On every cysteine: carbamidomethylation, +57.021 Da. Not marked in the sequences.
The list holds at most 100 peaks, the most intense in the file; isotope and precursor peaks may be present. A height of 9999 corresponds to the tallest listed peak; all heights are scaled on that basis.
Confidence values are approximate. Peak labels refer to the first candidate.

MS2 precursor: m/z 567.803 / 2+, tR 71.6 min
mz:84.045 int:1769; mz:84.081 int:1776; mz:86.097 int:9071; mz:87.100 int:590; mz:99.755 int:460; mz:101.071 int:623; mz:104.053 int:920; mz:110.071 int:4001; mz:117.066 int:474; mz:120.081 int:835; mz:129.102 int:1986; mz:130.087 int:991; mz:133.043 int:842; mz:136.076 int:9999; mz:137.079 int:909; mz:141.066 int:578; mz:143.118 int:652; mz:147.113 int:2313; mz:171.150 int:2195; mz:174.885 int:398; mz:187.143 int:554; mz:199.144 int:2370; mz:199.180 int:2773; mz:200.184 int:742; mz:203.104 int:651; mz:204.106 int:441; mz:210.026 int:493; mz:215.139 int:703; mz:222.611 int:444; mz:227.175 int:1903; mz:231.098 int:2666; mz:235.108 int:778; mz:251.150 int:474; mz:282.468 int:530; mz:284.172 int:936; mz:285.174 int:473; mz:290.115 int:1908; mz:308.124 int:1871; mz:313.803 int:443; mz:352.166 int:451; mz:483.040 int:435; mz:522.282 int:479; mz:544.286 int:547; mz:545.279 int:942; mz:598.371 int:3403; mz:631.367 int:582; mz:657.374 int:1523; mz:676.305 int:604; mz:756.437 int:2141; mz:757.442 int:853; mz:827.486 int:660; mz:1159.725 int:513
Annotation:
* 147.113 = y1 +K
* 284.172 = y2 +H
* 544.286 = y4 +M[+15.9949]L
* 657.374 = y5 +L
* 756.437 = y6 +V
* 827.486 = y7 +A
* 308.124 = b3 +GSY
* 129.102 = y1-H2O
* 130.087 = y1-NH3
* 290.115 = b3-H2O
* 117.066 = a2
* 235.108 = internal YA
* 251.150 = internal LH
* 84.081 = immonium K-NH3
* 86.097 = immonium L/I
* 104.053 = immonium M
* 110.071 = immonium H
* 136.076 = immonium Y
* 87.100 = immonium L/I M+1
* 137.079 = immonium Y M+1
* 757.442 = y6 M+1
Interpretation: GSYAVLM[+15.9949]LHK
Confidence: confident, 99%
Modifications: oxidation on M7
Formula: C51H83N13O14S
Monoisotopic mass: 1133.5903 Da
Residues the ladder does not order: G1-Y3, M7-L8

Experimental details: Conditions of this sample: organism: Helicobacter pylori. The peptides come from proteins digested with trypsin.